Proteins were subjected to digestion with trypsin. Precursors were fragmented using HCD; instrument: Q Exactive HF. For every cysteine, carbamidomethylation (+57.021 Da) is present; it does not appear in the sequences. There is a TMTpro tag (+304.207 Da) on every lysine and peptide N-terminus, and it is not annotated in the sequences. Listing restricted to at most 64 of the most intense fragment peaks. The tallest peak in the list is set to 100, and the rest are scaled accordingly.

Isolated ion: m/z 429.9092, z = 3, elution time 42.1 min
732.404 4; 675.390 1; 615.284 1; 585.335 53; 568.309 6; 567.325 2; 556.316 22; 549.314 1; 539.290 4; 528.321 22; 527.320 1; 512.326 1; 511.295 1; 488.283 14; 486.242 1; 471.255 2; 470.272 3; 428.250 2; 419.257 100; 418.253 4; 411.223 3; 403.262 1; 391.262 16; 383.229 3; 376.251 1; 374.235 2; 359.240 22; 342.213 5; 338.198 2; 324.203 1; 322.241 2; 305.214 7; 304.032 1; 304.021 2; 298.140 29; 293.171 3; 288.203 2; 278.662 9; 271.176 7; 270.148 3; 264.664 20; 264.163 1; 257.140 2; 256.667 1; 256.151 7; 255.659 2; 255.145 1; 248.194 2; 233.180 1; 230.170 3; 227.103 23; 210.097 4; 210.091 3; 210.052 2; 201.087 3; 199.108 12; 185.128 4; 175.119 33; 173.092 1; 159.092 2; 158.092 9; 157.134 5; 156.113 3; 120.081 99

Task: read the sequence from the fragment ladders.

The precursor appears at m/z 429.9092 with charge 3+; its neutral mass is 1286.706 Da.

From a start of water plus a proton (19.018), the y ions read from the C-terminal end:
y1 175.119: +156.101 = R
y2 288.203: +113.084 = L/I
y3 359.240: +71.037 = A
y4 488.283: +129.043 = E
y5 585.335: +97.052 = P
y6 732.404: +147.069 = F
Mass difference, last y ion to MH+: 555.31 = a gap that may be H + N, after taking off the terminal +304.21 (this step gives no order)

In the b series, reading runs from the N-terminus and begins at a proton (1.007):
b1 419.257: +418.250 = N with the terminal +304.21
b2 556.316: +137.059 = H

The matched peptide reads NHFPEALR and has a calculated mass of 1286.706 Da. The mass differences alone cannot distinguish L from I.

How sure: 0.99
Peaks accounted for:
120.081 → F immonium
157.134 → int AL-CO
158.092 → y1-NH3
173.092 → int EA-CO
175.119 → y1
185.128 → int AL
199.108 → int PE-CO
201.087 → int EA
227.103 → int PE
270.148 → b2-NH3(2+)
271.176 → y2-NH3
278.662 → b2(2+)
288.203 → y2
293.171 → y5(2+)
298.140 → int PEA
305.214 → tag ion
342.213 → y3-NH3
359.240 → y3
391.262 → a1
411.223 → int PEAL
419.257 → b1
470.272 → y4-H2O
471.255 → y4-NH3
488.283 → y4
528.321 → a2
539.290 → b2-NH3
556.316 → b2
567.325 → y5-H2O
568.309 → y5-NH3
585.335 → y5
675.390 → a3
732.404 → y6